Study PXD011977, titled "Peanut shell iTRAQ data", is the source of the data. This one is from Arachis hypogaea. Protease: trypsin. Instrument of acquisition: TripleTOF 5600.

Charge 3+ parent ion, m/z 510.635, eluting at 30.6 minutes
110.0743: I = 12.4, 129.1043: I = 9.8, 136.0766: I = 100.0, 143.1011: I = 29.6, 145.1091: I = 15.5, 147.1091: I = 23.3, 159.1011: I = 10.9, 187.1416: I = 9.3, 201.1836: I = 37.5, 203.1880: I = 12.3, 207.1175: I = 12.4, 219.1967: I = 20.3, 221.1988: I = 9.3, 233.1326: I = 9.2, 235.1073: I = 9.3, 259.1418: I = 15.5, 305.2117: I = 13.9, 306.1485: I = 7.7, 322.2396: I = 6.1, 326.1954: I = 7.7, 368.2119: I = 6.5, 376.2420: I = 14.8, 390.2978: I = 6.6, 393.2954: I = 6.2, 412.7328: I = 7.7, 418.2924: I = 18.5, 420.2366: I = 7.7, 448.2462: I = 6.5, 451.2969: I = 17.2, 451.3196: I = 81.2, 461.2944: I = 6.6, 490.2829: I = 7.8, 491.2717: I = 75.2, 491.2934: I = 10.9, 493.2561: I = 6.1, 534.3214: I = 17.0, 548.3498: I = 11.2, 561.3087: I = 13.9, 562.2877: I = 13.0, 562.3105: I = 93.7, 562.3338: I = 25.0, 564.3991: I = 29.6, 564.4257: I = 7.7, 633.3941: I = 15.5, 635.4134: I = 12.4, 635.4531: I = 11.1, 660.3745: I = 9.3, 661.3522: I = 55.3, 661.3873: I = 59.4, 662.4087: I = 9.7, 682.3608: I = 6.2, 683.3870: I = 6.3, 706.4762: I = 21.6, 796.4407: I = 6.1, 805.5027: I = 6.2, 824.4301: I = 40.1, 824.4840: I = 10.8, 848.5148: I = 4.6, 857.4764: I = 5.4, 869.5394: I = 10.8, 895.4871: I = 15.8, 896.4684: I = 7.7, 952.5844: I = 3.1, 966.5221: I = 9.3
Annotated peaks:
- y1 +K[iTRAQ8plex], 451.3196
- y2 +L, 564.3991
- y4 +AA, 706.4762
- y5 +Y, 869.5394
- b2 +[iTRAQ8plex]-AD, 491.2717
- b3 +A, 562.3105
- b4 +V, 661.3873
- b5 +Y, 824.4301
- b6 +A, 895.4871
- b7 +A, 966.5221
- a3, 534.3214
- int(YA), 235.1073
- Imm-Y, 136.0766
- whole tag, 305.2117
Ranking:
- [iTRAQ8plex]-ADAVYAALK[iTRAQ8plex] 99%
PTMs: an iTRAQ 8-plex tag on the N-terminus and an iTRAQ 8-plex tag on K9
Matched intensity: 49%
Bonds covered: 7 of 8
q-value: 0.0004
Observed mass: 1528.883 Da